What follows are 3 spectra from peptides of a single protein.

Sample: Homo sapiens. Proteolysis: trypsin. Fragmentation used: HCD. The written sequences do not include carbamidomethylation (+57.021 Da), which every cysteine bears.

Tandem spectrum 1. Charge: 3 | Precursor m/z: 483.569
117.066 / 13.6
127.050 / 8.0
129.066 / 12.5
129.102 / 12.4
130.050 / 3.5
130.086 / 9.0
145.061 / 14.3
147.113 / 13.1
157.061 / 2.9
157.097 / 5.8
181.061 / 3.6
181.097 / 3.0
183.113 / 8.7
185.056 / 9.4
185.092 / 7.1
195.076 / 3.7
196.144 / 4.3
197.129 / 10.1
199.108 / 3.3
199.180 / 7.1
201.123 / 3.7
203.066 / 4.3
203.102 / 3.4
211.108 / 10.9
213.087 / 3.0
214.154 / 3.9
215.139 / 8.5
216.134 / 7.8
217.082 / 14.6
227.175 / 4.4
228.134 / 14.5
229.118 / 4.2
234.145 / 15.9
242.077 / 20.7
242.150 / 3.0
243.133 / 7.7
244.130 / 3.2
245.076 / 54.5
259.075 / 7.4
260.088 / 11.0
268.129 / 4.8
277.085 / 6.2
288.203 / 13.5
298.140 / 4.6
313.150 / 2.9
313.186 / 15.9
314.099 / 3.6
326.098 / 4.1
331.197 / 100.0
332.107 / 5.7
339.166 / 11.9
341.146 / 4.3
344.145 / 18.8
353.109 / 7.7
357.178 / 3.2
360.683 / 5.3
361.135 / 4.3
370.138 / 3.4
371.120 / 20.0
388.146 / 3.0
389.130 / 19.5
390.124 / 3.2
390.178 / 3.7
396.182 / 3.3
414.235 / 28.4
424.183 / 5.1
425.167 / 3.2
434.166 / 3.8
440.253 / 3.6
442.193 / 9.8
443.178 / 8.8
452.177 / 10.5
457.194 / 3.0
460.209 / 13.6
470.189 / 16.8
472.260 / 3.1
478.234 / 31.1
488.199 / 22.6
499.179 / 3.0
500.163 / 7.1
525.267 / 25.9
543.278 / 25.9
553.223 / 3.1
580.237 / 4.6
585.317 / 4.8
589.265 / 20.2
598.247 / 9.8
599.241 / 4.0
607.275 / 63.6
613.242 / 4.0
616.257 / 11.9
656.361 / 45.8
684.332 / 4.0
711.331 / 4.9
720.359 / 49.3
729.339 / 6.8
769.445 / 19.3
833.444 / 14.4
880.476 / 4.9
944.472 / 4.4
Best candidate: GSDEVQILEM[+15.9949]PSK - very high, 99%
Assignments:
y3: 331.197
y5: 607.275
int. DE: 245.076
y6: 720.359
y6-CH4SO: 656.361
y4: 478.234
y4-CH4SO: 414.235
y5-CH4SO: 543.278
b5: 488.199
b3-H2O: 242.077
y5-H2O: 589.265
b4-H2O: 371.120
b4: 389.130
y7-CH4SO: 769.445
int. DEV: 344.145
b5-H2O: 470.189
y2: 234.145
y3-H2O: 313.186
int. DE-CO: 217.082
int. VQ: 228.134
y7: 833.444
b2: 145.061
a2: 117.066
y1: 147.113
y1-H2O: 129.102
int. EVQ-H2O: 339.166
b6: 616.257
b3: 260.088
int. EV-H2O: 211.108
b6-H2O: 598.247
int. SD-H2O: 185.056
y1-NH3: 130.086
int. LE-CO: 215.139
b2-H2O: 127.050
y2-H2O: 216.134
int. LE: 243.133
int. EM[+15.9949]-H2O: 259.075
int. PS: 185.092
int. IL-CO: 199.180
b7: 729.339
int. EM[+15.9949]: 277.085
y3-H2O 2+: 157.097
int. SDE: 332.107
y6 2+: 360.683
b7-H2O: 711.331
y8-NH3: 944.472
int. IL: 227.175
int. SD: 203.066
a4: 361.135
int. EV: 229.118
int. QI-CO: 214.154
int. EV-CO: 201.123
int. SDE-H2O: 314.099
int. EVQ: 357.178
int. QI: 242.150

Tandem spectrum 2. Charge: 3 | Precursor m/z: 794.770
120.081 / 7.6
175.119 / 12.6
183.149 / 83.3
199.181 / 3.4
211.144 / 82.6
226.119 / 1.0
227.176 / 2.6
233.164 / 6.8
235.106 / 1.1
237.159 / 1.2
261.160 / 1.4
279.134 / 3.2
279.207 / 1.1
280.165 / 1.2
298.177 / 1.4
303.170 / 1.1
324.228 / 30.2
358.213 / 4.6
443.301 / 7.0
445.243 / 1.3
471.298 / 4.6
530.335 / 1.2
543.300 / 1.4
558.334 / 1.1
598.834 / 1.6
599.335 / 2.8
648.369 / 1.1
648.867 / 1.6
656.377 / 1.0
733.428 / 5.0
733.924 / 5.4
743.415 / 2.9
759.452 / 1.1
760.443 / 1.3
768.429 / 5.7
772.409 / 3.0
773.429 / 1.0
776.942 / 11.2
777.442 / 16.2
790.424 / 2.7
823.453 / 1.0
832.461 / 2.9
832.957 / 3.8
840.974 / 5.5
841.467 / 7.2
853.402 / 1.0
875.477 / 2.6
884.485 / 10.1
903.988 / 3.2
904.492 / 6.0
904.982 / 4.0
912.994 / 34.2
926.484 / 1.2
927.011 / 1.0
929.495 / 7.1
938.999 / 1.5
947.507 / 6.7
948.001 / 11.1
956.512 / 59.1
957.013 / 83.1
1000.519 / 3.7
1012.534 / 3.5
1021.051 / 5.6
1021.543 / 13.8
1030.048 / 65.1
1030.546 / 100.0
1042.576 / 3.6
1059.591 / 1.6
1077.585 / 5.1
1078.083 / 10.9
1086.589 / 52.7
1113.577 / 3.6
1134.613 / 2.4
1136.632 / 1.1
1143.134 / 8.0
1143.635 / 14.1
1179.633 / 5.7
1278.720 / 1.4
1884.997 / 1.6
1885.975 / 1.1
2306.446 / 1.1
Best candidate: PLLFSGSQSGLVHIWSLQTRR - very high, 99%
Assignments:
y18 2+ isotope: 1030.546
a2: 183.149
y17 2+ isotope: 957.013
b2: 211.144
y18 2+: 1030.048
y17 2+: 956.512
y19 2+: 1086.589
y16 2+: 912.994
b3: 324.228
y13 2+ isotope: 777.442
y20 2+ isotope: 1143.635
y18-NH3 2+: 1021.543
y1: 175.119
y13 2+: 776.942
y17-NH3 2+: 948.001
y19-NH3 2+: 1078.083
y15 2+: 884.485
y20 2+: 1143.134
imm. F: 120.081
y7-NH3: 929.495
a4: 443.301
int. LF-CO: 233.164
y17-H2O 2+: 947.507
y16-NH3 2+: 904.492
y9-NH3: 1179.633
y13-NH3 2+: 768.429
y18-H2O 2+: 1021.051
y14 2+: 840.974
y12 2+ isotope: 733.924
y19-H2O 2+: 1077.585
y12 2+: 733.428
b4: 471.298
y14-NH3 2+ isotope: 832.957
y8-NH3: 1042.576
int. LL-CO: 199.181
y16-H2O 2+: 903.988
y14-NH3 2+: 832.461
y6-NH3: 743.415
y15-H2O 2+: 875.477
int. LL: 227.176
y20-NH3 2+: 1134.613
y10 2+ isotope: 648.867
y9 2+: 598.834
int. LF: 261.160
y4-NH3: 543.300
y10-NH3: 1278.720
y6: 760.443
a5: 530.335
y10 2+: 648.369
int. FS: 235.106
b5: 558.334
y5-NH3: 656.377

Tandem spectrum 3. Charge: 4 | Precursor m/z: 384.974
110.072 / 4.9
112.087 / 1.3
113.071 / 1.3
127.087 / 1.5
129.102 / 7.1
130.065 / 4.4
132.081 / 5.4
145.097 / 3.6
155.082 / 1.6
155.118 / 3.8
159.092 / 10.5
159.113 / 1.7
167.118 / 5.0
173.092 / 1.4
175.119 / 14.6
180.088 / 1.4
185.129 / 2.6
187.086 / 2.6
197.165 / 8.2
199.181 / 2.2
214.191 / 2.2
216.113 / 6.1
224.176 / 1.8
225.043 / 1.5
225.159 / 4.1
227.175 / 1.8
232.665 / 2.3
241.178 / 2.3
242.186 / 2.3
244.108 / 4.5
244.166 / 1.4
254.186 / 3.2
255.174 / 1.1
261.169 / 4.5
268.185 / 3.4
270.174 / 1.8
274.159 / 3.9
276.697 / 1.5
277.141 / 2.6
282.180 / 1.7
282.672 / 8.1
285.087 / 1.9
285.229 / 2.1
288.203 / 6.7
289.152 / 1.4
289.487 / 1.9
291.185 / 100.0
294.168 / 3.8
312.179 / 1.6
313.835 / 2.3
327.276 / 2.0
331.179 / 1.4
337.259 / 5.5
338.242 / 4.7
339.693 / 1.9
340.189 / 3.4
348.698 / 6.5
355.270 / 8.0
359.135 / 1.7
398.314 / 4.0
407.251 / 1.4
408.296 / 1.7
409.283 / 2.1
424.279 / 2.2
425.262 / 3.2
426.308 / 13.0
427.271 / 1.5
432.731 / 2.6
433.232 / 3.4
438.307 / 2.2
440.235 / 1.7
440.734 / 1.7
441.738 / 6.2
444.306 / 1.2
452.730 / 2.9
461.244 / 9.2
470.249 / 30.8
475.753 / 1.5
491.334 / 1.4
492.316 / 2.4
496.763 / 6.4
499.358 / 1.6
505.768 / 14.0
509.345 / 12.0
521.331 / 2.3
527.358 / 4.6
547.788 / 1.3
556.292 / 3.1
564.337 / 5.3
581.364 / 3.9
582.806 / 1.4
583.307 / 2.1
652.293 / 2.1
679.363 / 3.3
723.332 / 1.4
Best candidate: KILATAGWDHRIR - very high, 99%
Assignments:
y4 2+: 291.185
y7 2+: 470.249
y1: 175.119
y8 2+: 505.768
b4: 426.308
b5-H2O: 509.345
imm. W: 159.092
y7-H2O 2+: 461.244
y4-NH3 2+: 282.672
b3: 355.270
y2: 288.203
y5 2+: 348.698
y8-H2O 2+: 496.763
y6 2+: 441.738
int. GW-CO: 216.113
b3-H2O: 337.259
y4-NH3: 564.337
imm. H: 110.072
b3-NH3: 338.242
b5: 527.358
int. GW: 244.108
b2-NH3: 225.159
a4: 398.314
y4: 581.364
int. HR: 294.168
int. AT-CO: 145.097
y5-NH3 2+: 340.189
y5-NH3: 679.363
y9 2+: 556.292
int. LA: 185.129
y6-H2O 2+: 432.731
b2: 242.186
y7 3+: 313.835
int. IL-CO: 199.181
a2: 214.191
b4-NH3: 409.283
a3: 327.276
y5-H2O 2+: 339.693
int. IL: 227.175
b2-H2O: 224.176
b4-H2O: 408.296
int. GWD: 359.135
int. AT-H2O: 155.082
a5: 499.358
int. AT: 173.092
int. HRI: 407.251
y10-H2O 2+: 582.806
imm. R-NH3: 112.087
y3: 444.306
b5-H2O 2+: 255.174

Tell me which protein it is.
Guanine nucleotide-binding protein subunit beta-like protein 1 (GNB1L, Q9BYB4).

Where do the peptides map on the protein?
PLLFSGSQSGLVHIWSLQTRR (38-58), GSDEVQILEMPSK (136-148), KILATAGWDHRIR (266-278).

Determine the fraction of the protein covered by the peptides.
The sequence coverage is 47 of 327 residues, equal to 14%.